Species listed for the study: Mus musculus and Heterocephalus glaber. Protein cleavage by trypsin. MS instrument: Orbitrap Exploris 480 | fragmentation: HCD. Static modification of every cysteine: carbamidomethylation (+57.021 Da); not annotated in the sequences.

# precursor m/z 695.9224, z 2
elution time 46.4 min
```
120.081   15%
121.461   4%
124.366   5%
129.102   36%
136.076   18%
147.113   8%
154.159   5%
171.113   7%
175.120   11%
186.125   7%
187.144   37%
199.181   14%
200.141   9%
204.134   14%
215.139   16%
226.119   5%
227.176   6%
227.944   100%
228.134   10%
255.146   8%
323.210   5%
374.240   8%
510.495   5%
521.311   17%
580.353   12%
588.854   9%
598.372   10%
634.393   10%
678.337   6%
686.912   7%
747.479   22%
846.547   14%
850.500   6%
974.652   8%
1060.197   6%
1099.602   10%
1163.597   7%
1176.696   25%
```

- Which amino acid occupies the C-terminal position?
  Lysine, symbol K.

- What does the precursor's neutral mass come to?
  Take the m/z, subtract 1.00728, multiply what remains by 2, and you get 1389.830 Da.

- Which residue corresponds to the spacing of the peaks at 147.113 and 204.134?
  The observed gap, 57.021, agrees with the residue mass of glycine (G), 57.021.

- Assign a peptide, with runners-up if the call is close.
  TLSDKVLLFGLGK (confidence 99%)

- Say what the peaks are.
    187.144 a2
  129.102 y1-H2O
  1176.696 y11
  747.479 y7
  521.311 y5
  215.139 b2
  120.081 imm(F)
  199.181 internal LL-CO
  204.134 y2
  846.547 y8
  228.134 internal GLG
  634.393 y6
  588.854 y11++
  374.240 y4
  147.113 y1
  686.912 parent-H2O++
  171.113 internal GL
  186.125 y2-H2O
  227.176 internal LL